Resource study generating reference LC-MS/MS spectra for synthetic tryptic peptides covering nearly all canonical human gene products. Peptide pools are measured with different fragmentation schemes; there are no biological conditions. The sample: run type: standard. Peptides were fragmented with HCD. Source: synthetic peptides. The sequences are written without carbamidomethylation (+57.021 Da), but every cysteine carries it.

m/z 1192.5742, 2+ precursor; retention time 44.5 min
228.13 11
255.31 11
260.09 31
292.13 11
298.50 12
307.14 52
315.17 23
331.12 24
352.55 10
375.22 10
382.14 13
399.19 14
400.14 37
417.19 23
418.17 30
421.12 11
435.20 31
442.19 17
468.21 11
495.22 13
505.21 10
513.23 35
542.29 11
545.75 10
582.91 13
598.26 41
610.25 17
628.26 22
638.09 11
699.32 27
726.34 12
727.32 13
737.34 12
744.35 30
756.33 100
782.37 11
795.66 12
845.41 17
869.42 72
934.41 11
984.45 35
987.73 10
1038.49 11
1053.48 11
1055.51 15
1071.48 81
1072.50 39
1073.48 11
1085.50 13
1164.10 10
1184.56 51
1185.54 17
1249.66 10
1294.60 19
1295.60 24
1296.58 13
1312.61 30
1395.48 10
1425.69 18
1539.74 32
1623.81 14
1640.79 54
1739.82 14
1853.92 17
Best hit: SGDASINVTNLQLSDIGTYQCK
Confidence in the match: 0.99
PTMs: only the fixed ones | Formula: C99H162N28O38S | Error: +0.5 ppm | Intensity explained: 68% | Bonds covered: 16 of 21
Peak annotations: {"228.13": "internal IN", "260.09": "b3", "307.14": "y2", "315.17": "internal SIN", "331.12": "b4", "400.14": "b5-H2O", "417.19": "y3-H2O", "435.20": "y3", "513.23": "b6-H2O", "598.26": "y4", "628.26": "b7-NH3", "699.32": "y5", "726.34": "b8-H2O", "727.32": "b8-NH3", "744.35": "b8", "756.33": "y6", "845.41": "b9", "869.42": "y7", "984.45": "y8", "1055.51": "b11-NH3", "1071.48": "y9", "1184.56": "y10", "1294.60": "y11-H2O", "1295.60": "y11-NH3", "1312.61": "y11", "1425.69": "y12", "1539.74": "y13", "1640.79": "y14", "1853.92": "y16"}